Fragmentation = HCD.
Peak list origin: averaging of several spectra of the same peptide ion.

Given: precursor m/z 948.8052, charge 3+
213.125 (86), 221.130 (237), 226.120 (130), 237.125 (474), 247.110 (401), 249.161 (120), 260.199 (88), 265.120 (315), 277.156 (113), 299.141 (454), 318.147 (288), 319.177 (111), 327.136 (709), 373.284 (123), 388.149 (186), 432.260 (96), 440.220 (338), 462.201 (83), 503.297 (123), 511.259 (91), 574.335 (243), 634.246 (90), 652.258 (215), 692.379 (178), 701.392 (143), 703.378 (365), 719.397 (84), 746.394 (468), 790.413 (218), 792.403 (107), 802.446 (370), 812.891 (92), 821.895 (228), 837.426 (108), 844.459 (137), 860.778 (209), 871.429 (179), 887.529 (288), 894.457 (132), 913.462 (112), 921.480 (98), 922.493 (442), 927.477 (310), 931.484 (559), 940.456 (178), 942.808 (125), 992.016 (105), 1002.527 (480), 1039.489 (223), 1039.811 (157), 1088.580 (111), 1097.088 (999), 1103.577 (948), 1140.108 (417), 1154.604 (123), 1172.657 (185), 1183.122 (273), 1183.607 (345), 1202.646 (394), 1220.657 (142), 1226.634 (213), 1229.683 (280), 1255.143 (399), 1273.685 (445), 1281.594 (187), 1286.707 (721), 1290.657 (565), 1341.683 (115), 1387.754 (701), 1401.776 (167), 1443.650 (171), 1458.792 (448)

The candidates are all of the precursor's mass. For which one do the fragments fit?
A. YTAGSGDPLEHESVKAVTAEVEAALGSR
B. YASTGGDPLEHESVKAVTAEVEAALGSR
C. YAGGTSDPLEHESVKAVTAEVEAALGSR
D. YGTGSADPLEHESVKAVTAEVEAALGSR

Answer A: YTAGSGDPLEHESVKAVTAEVEAALGSR.

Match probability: 99%
Assignments: 237.125 -> a2; 247.110 -> b2-H2O; 265.120 -> b2; 318.147 -> b3-H2O; 319.177 -> y3; 432.260 -> y4; 462.201 -> b5-H2O; 503.297 -> y5; 574.335 -> y6; 634.246 -> b7-H2O; 652.258 -> b7; 701.392 -> y14²⁺; 703.378 -> y7; 802.446 -> y8; 812.891 -> b16-H2O²⁺; 821.895 -> b16²⁺; 860.778 -> y26³⁺; 871.429 -> b17²⁺; 894.457 -> y27³⁺; 931.484 -> y9; 942.808 -> precursor-H2O³⁺; 992.016 -> y19²⁺; 1002.527 -> y10; 1088.580 -> y21-NH3²⁺; 1097.088 -> y21²⁺; 1103.577 -> y11; 1154.604 -> y22²⁺; 1183.122 -> y23²⁺; 1183.607 -> y23²⁺ iso1; 1202.646 -> y12; 1226.634 -> y24²⁺; 1255.143 -> y25²⁺; 1273.685 -> y13; 1290.657 -> y26²⁺; 1401.776 -> y14; 1443.650 -> b14